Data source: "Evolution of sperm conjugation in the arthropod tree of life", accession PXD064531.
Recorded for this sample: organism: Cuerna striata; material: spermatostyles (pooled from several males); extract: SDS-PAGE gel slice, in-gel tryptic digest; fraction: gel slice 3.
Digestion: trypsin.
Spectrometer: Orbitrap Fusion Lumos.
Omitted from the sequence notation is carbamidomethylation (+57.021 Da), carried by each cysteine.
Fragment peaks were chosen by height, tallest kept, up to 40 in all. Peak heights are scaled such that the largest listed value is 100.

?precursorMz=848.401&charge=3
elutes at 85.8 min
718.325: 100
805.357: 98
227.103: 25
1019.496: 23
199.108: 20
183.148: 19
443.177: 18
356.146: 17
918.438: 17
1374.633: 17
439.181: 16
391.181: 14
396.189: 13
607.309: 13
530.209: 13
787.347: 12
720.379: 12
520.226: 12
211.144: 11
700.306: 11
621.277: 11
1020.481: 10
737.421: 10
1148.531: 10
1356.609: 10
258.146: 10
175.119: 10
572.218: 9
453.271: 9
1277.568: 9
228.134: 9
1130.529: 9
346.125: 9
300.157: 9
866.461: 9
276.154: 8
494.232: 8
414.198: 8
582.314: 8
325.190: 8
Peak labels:
  276.154 y2
  391.181 y3
  520.226 y4
  621.277 y5
  718.325 y6
  805.357 y7
  918.438 y8
  1019.496 y9
  1148.531 y10
  1277.568 y11
  1374.633 y12
  300.157 b3
  414.198 b4
  737.421 b7
  866.461 b8
  258.146 y2-H2O
  700.306 y6-H2O
  787.347 y7-H2O
  1130.529 y10-H2O
  1356.609 y12-H2O
  396.189 b4-H2O
  494.232 b5-NH3
  607.309 b6-NH3
  183.148 internal-PI-CO
  199.108 internal-PT
  211.144 internal-PI
  227.103 internal-PE
  228.134 internal-LN
  346.125 internal-EES
  356.146 internal-PEE
  443.177 internal-SPEE
  453.271 internal-PILE
  572.218 internal-PTEDE
  582.314 internal-PILEE
Hits:
- EGLNPILEESSPEETLSPTEDEK - 99%
Formula: C107H171N25O46
Calculated monoisotopic mass: 2542.1810 Da
Matched intensity: 90%
Bonds covered: 15 of 22